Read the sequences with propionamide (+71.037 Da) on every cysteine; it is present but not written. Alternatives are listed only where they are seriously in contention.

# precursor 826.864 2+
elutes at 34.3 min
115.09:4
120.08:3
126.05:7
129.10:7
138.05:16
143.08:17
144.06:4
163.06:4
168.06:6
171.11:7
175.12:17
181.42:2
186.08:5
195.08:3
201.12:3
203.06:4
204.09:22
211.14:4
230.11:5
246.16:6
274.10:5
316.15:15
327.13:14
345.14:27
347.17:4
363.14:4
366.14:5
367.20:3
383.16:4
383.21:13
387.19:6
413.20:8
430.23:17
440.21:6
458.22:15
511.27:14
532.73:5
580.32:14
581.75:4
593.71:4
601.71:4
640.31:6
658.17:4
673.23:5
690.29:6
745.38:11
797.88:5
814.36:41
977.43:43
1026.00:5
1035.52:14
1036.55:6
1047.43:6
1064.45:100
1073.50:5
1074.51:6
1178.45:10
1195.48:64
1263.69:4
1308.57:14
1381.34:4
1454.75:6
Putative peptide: AASDLMSYCEQHAR
How sure: very high
Modifications: only the fixed ones
Elemental formula: C67H105N21O24S2
Share of listed intensity explained: 68%
Backbone bonds with an ion: 12 of 13
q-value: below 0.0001
Protein: Guanine nucleotide-binding protein G(I)/G(S)/G(O) subunit gamma-7 (GNG7, O60262)
Precursor neutral mass: 1651.713 Da
Order not shown by the fragments: none
Ions assigned: 175.12 y1, 246.16 y2, 383.21 y3, 511.27 y4, 640.31 y5, 814.36 y6, 977.43 y7, 1064.45 y8, 532.73 y8++, 1195.48 y9, 1308.57 y10, 143.08 b2, 230.11 b3, 345.14 b4, 458.22 b5, 1047.43 y8-NH3, 1178.45 y9-NH3, 327.13 b4-H2O, 440.21 b5-H2O, 115.09 a2, 430.23 a5, 203.06 int(SD), 274.10 int(ASD), 316.15 int(SDL), 387.19 int(ASDL)

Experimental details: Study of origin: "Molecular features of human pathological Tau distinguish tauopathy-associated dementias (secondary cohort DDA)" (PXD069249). The sample was taken from Homo sapiens. The proteins had been digested by trypsin. The measurements used Q Exactive HF as the mass spectrometer and HCD for fragmentation.